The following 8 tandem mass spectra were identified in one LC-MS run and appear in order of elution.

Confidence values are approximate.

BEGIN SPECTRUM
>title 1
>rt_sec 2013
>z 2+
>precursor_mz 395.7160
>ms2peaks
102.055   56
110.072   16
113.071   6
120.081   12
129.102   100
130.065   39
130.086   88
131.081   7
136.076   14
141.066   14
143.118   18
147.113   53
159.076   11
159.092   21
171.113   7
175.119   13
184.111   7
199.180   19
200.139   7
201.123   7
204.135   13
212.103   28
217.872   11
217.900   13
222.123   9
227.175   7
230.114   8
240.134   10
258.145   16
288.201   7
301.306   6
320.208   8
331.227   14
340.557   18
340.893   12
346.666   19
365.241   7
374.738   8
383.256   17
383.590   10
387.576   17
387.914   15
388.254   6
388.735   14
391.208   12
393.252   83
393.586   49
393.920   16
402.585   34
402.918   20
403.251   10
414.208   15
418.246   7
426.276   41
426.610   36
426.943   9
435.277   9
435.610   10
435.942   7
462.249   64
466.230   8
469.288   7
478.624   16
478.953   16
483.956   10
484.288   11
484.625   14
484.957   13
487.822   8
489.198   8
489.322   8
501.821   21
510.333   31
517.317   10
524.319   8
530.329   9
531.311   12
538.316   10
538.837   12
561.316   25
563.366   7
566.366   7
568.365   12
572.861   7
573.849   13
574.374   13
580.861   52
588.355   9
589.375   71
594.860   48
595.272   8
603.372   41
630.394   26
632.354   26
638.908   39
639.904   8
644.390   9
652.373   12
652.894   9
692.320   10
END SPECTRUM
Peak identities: 175.119 y1 +R, 391.208 y3 +IC, 462.249 y4 +A, 561.316 y5 +V, 632.354 y6 +A, 159.076 b2 +GT, 230.114 b3 +A, 141.066 b2-H2O, 212.103 b3-H2O, 131.081 a2
Suggested sequence: GTAVAICR (confidence 0.90)
Calculated monoisotopic mass: 789.4167 Da
Precursor error: +0.9 ppm
Precursor neutral mass: 789.417 Da

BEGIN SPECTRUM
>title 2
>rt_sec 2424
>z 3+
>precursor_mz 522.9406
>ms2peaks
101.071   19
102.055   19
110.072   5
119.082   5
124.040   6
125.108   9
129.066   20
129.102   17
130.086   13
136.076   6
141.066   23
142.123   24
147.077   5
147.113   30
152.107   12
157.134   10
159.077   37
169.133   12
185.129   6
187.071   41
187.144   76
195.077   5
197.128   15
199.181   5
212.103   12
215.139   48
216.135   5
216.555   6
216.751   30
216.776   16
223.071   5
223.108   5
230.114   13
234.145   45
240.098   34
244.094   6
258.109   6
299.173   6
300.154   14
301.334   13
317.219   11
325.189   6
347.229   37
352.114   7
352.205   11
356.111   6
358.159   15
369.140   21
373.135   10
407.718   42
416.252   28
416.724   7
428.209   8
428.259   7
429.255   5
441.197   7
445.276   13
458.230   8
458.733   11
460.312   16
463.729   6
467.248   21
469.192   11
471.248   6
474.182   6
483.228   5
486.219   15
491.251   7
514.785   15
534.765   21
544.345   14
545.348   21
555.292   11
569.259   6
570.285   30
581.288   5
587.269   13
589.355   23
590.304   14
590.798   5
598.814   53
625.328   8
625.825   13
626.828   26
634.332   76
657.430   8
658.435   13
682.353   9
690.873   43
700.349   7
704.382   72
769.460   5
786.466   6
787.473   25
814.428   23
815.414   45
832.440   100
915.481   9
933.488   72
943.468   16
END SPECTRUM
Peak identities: 147.113 y1 +K, 416.252 y6²⁺, 555.292 y8²⁺ +YD, 598.814 y9²⁺ +S, 634.332 y10²⁺ +A, 690.873 y11²⁺ +L, 187.071 b2 +GE, 300.154 b3 +L, 129.102 y1-H2O, 130.086 y1-NH3, 590.304 y9-NH3²⁺, 625.328 y10-H2O²⁺, 625.825 y10-NH3²⁺, 159.077 a2, 101.071 immonium Q, 102.055 immonium E, 136.076 immonium Y
Suggested sequence: GELASYDMQLRRK (confidence 0.99)
Calculated monoisotopic mass: 1565.7984 Da
Precursor error: +1.0 ppm
Organism: Mus musculus
Precursor neutral mass: 1565.800 Da
Likely interfering peptide: LTQDEIISK/2 at m/z 523.79, with 215.139 b2, 234.145 y2, 347.229 y3, 460.312 y4, 587.269 b5, 589.355 y5, 700.349 b6, 704.382 y6, 832.440 y7, 933.488 y8

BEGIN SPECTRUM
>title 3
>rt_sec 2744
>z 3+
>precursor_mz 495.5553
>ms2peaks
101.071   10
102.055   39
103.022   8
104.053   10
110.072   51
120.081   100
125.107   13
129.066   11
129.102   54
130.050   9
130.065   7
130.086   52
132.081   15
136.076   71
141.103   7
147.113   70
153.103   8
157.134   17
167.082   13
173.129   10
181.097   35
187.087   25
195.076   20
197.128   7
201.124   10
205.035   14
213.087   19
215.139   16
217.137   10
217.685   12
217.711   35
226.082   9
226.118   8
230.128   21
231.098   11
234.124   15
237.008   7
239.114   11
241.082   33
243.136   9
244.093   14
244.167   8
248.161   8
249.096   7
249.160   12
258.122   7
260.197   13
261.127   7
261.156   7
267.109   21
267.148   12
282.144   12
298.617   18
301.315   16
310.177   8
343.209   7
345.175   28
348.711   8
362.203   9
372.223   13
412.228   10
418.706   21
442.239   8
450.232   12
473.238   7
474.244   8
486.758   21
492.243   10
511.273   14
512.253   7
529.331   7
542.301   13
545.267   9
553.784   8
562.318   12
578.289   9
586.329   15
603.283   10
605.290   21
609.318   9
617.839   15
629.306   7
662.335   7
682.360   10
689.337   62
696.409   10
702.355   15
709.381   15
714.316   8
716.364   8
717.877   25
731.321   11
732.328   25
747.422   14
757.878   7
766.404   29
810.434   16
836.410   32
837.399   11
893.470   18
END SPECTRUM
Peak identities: 147.113 y1 +K, 586.329 y5, 689.337 y6 +C, 345.175 y6²⁺, 836.410 y7 +F, 418.706 y7²⁺, 492.243 y8²⁺ +F, 129.102 y1-H2O, 130.086 y1-NH3, 241.082 b2-H2O, 102.055 a1, 231.098 a2, 120.081 immonium F
Suggested sequence: EEENFFCGRPEK (confidence 0.90)
Calculated monoisotopic mass: 1483.6402 Da
Precursor error: +2.6 ppm
Precursor neutral mass: 1483.644 Da

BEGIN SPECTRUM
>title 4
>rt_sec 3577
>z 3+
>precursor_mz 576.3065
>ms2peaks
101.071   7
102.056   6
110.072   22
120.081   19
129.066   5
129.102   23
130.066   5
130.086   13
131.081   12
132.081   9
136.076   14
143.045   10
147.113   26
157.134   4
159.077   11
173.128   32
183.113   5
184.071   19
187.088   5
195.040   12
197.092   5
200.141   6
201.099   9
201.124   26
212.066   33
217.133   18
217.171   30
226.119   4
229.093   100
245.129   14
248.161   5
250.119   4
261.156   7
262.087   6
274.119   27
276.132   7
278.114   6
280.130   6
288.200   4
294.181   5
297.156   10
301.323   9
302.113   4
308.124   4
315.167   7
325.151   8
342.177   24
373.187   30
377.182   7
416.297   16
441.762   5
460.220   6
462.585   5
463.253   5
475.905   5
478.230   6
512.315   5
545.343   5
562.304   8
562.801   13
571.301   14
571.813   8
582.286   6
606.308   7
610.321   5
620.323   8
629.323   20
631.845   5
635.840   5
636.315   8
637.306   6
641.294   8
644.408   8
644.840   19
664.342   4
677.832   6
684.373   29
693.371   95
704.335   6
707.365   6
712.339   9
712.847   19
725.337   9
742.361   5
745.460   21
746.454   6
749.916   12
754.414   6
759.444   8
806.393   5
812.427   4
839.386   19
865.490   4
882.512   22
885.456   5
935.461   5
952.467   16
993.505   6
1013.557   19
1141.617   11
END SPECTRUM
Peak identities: 147.113 y1 +K, 416.297 y3 +LR, 545.343 y4 +E, 644.408 y5 +V, 745.460 y6 +T, 882.512 y7 +H, 441.762 y7²⁺, 1013.557 y8 +M, 1141.617 y9 +Q, 571.301 y9²⁺, 644.840 y10²⁺ +F, 693.371 y11²⁺ +P, 462.585 y11³⁺, 749.916 y12²⁺ +I, 229.093 b2 +NN, 342.177 b3 +I, 712.847 b12²⁺, 129.102 y1-H2O, 130.086 y1-NH3, 200.141 y3-NH3²⁺, 865.490 y7-NH3, 562.304 y9-H2O²⁺, 562.801 y9-NH3²⁺, 635.840 y10-H2O²⁺, 684.373 y11-H2O²⁺, 212.066 b2-NH3, 325.151 b3-NH3, 704.335 b12-NH3²⁺, 201.099 a2, 173.128 int TV-CO, 183.113 int TV-H2O, 201.124 int TV, 217.133 int PF-CO, 245.129 int PF, 276.132 int FQ, 373.187 int PFQ, 101.071 immonium Q, 102.056 immonium E, 110.072 immonium H, 120.081 immonium F
Suggested sequence: NNIPFQMHTVELRK (confidence 0.99)
Calculated monoisotopic mass: 1725.8985 Da
Precursor error: -0.5 ppm
Organism: Mus musculus
Precursor neutral mass: 1725.898 Da

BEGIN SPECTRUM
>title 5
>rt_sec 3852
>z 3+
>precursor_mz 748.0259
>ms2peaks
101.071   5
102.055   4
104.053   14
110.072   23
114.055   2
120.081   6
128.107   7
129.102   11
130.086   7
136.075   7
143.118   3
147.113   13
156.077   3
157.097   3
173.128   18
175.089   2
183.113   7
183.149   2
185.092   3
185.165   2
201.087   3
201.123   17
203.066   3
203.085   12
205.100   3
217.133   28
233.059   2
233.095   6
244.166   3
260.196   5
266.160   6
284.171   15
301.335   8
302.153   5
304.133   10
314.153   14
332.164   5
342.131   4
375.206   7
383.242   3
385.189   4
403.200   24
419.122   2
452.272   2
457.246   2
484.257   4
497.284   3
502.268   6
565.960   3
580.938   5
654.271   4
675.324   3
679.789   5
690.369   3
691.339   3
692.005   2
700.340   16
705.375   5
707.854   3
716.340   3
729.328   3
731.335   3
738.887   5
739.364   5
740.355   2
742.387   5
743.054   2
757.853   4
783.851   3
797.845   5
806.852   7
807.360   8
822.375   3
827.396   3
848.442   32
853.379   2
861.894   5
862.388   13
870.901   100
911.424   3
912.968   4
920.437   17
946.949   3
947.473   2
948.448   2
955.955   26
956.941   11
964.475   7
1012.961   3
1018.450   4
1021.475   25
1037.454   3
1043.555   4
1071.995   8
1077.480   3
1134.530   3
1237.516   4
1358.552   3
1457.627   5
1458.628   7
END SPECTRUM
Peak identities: 147.113 y1 +K, 284.171 y2 +H, 383.242 y3 +V, 497.284 y4 +N, 827.396 y7 +SNE, 700.340 y12²⁺, 757.853 y13²⁺ +D, 822.375 y14²⁺ +E, 870.901 y15²⁺ +P, 920.437 y16²⁺ +V, 955.955 y17²⁺ +A, 1021.475 y18²⁺ +M, 1071.995 y19²⁺ +T, 201.123 b2 +VT, 332.164 b3 +M, 403.200 b4 +A, 502.268 b5 +V, 129.102 y1-H2O, 130.086 y1-NH3, 266.160 y2-H2O, 691.339 y12-H2O²⁺, 861.894 y15-H2O²⁺, 862.388 y15-NH3²⁺, 911.424 y16-H2O²⁺, 946.949 y17-H2O²⁺, 1012.961 y18-NH3²⁺, 183.113 b2-H2O, 314.153 b3-H2O, 385.189 b4-H2O, 484.257 b5-H2O, 173.128 a2, 375.206 a4, 175.089 int MA-CO, 201.087 int EA, 203.085 int MA, 205.100 int TM-CO, 233.095 int TM, 302.153 int MAV, 304.133 int TMA, 342.131 int PED, 740.355 int PEDLRE, 102.055 immonium E, 104.053 immonium M, 110.072 immonium H
Suggested sequence: VTMAVPEDLREACSNENVHK (confidence 0.99)
Calculated monoisotopic mass: 2241.0518 Da
Precursor error: +1.8 ppm
Organism: Mus musculus
Precursor neutral mass: 2241.056 Da

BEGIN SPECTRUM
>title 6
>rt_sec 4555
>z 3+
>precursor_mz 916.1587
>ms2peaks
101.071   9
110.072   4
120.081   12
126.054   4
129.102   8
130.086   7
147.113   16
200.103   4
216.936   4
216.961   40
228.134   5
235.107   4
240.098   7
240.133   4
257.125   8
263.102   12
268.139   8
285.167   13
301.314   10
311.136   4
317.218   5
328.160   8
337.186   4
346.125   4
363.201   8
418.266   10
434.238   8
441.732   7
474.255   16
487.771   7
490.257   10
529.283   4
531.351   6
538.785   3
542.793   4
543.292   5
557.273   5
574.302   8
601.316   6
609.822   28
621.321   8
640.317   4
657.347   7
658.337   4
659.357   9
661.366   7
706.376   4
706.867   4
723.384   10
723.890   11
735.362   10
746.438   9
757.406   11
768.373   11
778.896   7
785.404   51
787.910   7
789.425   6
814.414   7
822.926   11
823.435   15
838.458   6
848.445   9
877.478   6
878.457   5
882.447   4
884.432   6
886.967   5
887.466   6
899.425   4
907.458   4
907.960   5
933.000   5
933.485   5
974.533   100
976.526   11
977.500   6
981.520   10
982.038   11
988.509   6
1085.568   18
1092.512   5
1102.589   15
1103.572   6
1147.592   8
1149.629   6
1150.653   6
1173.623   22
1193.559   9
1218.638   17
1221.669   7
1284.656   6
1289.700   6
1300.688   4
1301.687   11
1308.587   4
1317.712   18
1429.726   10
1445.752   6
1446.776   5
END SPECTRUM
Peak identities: 147.113 y1 +K, 317.218 y3 +GL, 418.266 y4 +T, 531.351 y5 +I, 746.438 y7 +SQ, 877.478 y8 +M, 974.533 y9 +P, 487.771 y9²⁺, 1102.589 y10 +Q, 1173.623 y11 +A, 1301.687 y12 +Q, 1429.726 y13 +Q, 933.000 y18²⁺, 981.520 y19²⁺ +P, 285.167 b2 +QR, 529.283 b4 +PF, 657.347 b5 +Q, 785.404 b6 +Q, 882.447 b7 +P, 441.732 b7²⁺, 490.257 b8²⁺ +P, 538.785 b9²⁺ +P, 1147.592 b10 +A, 574.302 b10²⁺, 1218.638 b11 +A, 609.822 b11²⁺, 1317.712 b12 +V, 659.357 b12²⁺, 1445.752 b13 +Q, 723.384 b13²⁺, 822.926 b15²⁺ +QA, 886.967 b16²⁺ +Q, 1300.688 b24²⁺, 129.102 y1-H2O, 130.086 y1-NH3, 1085.568 y10-NH3, 542.793 y10-H2O²⁺, 543.292 y10-NH3²⁺, 1284.656 y12-NH3, 706.376 y13-H2O²⁺, 706.867 y13-NH3²⁺, 268.139 b2-NH3, 640.317 b5-NH3, 768.373 b6-NH3, 601.316 b11-NH3²⁺, 778.896 b14-NH3²⁺, 814.414 b15-NH3²⁺, 878.457 b16-NH3²⁺, 101.071 a1, 757.406 a6, 200.103 int QA, 228.134 int VQ, 240.133 int PAA, 257.125 int QQ, 328.160 int QQA, 337.186 int PPAA, 363.201 int PPPA, 434.238 int PPPAA, 557.273 int PMSQI, 120.081 immonium F, 723.890 b13²⁺+i, 823.435 b15²⁺+i, 887.466 b16²⁺+i
Suggested sequence: QRPFQQPPPAAVQQAQPMSQITGLK (confidence 0.90)
Calculated monoisotopic mass: 2745.4385 Da
Precursor error: +5.8 ppm
Organism: Mus musculus
Precursor neutral mass: 2745.454 Da

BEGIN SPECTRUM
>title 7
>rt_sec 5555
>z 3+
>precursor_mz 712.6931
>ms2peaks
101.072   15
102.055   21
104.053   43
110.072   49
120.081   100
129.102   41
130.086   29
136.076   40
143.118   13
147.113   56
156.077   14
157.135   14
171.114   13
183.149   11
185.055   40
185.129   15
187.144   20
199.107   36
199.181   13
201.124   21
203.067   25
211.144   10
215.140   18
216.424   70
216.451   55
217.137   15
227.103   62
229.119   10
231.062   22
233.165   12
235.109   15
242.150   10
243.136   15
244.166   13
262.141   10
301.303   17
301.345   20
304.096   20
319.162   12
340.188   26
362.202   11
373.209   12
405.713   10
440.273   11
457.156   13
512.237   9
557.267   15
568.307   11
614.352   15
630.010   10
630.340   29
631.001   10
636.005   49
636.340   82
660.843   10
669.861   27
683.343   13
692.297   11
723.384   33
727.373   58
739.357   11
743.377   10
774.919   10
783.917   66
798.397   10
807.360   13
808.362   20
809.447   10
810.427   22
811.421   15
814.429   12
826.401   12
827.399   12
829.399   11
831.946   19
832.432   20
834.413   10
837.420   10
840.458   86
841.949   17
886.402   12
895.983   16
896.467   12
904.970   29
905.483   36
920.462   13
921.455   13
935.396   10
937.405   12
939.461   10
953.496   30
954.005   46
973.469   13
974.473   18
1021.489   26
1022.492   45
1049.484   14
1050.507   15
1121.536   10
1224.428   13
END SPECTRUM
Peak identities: 147.113 y1 +K, 262.141 y2 +D, 319.162 y3 +G, 557.267 y5 +TH, 669.861 y12²⁺, 727.373 y13²⁺ +D, 783.917 y14²⁺ +I, 840.458 y15²⁺ +L, 904.970 y16²⁺ +E, 953.496 y17²⁺ +P, 636.005 y17³⁺, 231.062 b2 +DD, 457.156 b4 +PE, 129.102 y1-H2O, 130.086 y1-NH3, 774.919 y14-H2O²⁺, 831.946 y15-NH3²⁺, 895.983 y16-H2O²⁺, 896.467 y16-NH3²⁺, 203.067 a2, 340.188 int PEL, 102.055 immonium E, 110.072 immonium H, 636.340 y17³⁺+i, 954.005 y17²⁺+i
Suggested sequence: DDPELIDVLVRNAETHGDK (confidence 0.99)
Calculated monoisotopic mass: 2135.0495 Da
Precursor error: +3.7 ppm
Organism: Mus musculus
Precursor neutral mass: 2135.057 Da

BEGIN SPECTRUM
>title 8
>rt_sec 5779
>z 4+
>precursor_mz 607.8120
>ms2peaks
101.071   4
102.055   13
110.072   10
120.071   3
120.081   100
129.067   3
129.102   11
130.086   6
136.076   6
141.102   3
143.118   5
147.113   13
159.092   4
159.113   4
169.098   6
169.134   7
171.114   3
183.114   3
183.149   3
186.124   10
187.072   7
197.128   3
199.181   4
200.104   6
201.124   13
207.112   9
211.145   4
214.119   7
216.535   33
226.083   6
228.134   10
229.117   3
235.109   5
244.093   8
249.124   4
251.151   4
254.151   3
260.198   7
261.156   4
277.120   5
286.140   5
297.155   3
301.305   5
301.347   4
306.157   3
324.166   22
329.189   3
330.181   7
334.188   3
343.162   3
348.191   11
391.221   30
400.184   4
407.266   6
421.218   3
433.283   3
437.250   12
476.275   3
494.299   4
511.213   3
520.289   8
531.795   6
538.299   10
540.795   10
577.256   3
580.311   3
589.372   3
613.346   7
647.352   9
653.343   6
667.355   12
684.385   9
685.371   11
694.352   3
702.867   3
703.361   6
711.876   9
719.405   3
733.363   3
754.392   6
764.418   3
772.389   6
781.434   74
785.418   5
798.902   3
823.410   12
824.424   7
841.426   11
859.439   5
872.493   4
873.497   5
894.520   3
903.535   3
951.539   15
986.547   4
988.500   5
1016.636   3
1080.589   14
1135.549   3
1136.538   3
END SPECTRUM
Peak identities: 147.113 y1 +K, 613.346 y4 +FRY, 684.385 y5 +A, 781.434 y6 +P, 391.221 y6²⁺, 894.520 y7 +L, 951.539 y8 +G, 476.275 y8²⁺, 1080.589 y9 +E, 540.795 y9²⁺, 647.352 y11²⁺ +NV, 711.876 y12²⁺ +E, 785.418 y13²⁺ +F, 324.166 b3 +SVH, 437.250 b4 +I, 538.299 b5 +T, 685.371 b6 +F, 772.389 b7 +S, 859.439 b8 +S, 1135.549 b10 +FE, 129.102 y1-H2O, 130.086 y1-NH3, 764.418 y6-NH3, 531.795 y9-H2O²⁺, 702.867 y12-H2O²⁺, 703.361 y12-NH3²⁺, 169.098 b2-H2O, 306.157 b3-H2O, 520.289 b5-H2O, 667.355 b6-H2O, 334.188 b6-H2O²⁺, 754.392 b7-H2O, 841.426 b8-H2O, 421.218 b8-H2O²⁺, 988.500 b9-H2O, 159.113 a2, 143.118 int GL-CO, 171.114 int GL, 183.149 int LP-CO, 186.124 int NV-CO, 187.072 int EG, 201.124 int VE-CO, 207.112 int FS-CO, 211.145 int LP, 214.119 int NV, 226.083 int EN-H2O, 229.117 int VE, 235.109 int FS, 244.093 int EN, 249.124 int TF, 251.151 int HI, 277.120 int FE, 286.140 int VEG, 343.162 int ENV, 400.184 int NVEG, 102.055 immonium E, 110.072 immonium H, 120.081 immonium F, 136.076 immonium Y
Suggested sequence: SVHITFSSFENVEGLPAFRYK (confidence 0.99)
Calculated monoisotopic mass: 2427.2223 Da
Precursor error: -1.4 ppm
Organism: Mus musculus
Precursor neutral mass: 2427.219 Da

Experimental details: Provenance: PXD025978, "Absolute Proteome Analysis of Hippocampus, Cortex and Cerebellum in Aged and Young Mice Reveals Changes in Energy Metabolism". In terms of species, the sample is from Mus musculus. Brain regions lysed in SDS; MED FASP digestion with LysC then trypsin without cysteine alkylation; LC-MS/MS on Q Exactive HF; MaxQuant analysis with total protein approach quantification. Experimental condition: strain: C57BL/10J; extract: SDS lysate, MED FASP LysC and trypsin digest. The digest was prepared with trypsin. Which instrument and fragmentation? Q Exactive HF and HCD.